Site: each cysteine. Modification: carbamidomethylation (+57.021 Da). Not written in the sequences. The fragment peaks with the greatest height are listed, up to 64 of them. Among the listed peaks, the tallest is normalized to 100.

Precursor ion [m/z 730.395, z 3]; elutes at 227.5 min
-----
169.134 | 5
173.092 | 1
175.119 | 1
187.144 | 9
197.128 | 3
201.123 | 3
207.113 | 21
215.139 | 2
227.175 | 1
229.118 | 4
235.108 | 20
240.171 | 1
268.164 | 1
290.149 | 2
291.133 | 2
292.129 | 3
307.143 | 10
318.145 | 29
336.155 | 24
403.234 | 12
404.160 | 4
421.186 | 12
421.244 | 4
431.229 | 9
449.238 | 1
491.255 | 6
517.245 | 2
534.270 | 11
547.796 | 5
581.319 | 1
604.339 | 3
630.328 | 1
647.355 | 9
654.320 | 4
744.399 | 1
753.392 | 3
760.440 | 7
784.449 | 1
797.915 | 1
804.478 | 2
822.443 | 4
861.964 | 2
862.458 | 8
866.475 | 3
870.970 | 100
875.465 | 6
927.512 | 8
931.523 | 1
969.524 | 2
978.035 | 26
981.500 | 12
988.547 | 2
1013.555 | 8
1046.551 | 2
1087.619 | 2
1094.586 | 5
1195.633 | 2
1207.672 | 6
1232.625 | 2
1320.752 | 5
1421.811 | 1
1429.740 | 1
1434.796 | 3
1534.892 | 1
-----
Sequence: YATIPGVREDVLDILLNCK, 99%
Chemical formula: C97H161N25O30S
Monoisotopic mass: 2188.1562 Da
Share of listed intensity explained: 80%
Backbone bonds with an ion: 14 of 18
Order taken from the database: G6-V7, R8-D10, C18-K19
What each peak is: 307.143 y2 +CK, 421.186 y3 +N, 534.270 y4 +L, 647.355 y5 +L, 760.440 y6 +I, 875.465 y7 +D, 988.547 y8 +L, 1087.619 y9 +V, 744.399 y12++ +RED, 822.443 y14++ +GV, 870.970 y15++ +P, 927.512 y16++ +I, 978.035 y17++ +T, 1013.555 y18++ +A, 235.108 b2 +YA, 336.155 b3 +T, 449.238 b4 +I, 1429.740 b13, 404.160 y3-NH3, 517.245 y4-NH3, 630.328 y5-NH3, 861.964 y15-H2O++, 862.458 y15-NH3++, 318.145 b3-H2O, 431.229 b4-H2O, 969.524 b9-H2O, 207.113 a2, 421.244 a4, 173.092 internal-AT, 187.144 internal-TI-CO, 197.128 internal-TI-H2O, 201.123 internal-LD-CO, 215.139 internal-TI, 227.175 internal-IL, 229.118 internal-LD, 268.164 internal-IPG, 654.320 internal-PGVRED

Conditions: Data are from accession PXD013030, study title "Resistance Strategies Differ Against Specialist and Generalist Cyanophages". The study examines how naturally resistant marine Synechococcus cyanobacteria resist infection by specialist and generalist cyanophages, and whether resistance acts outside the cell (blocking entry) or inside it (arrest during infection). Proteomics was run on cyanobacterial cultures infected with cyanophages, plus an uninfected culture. Sample conditions: organism: Synechococcus; treatment: cyanophage infection. The proteins underwent trypsin digestion. The measurements used Q Exactive as the mass spectrometer and HCD for fragmentation.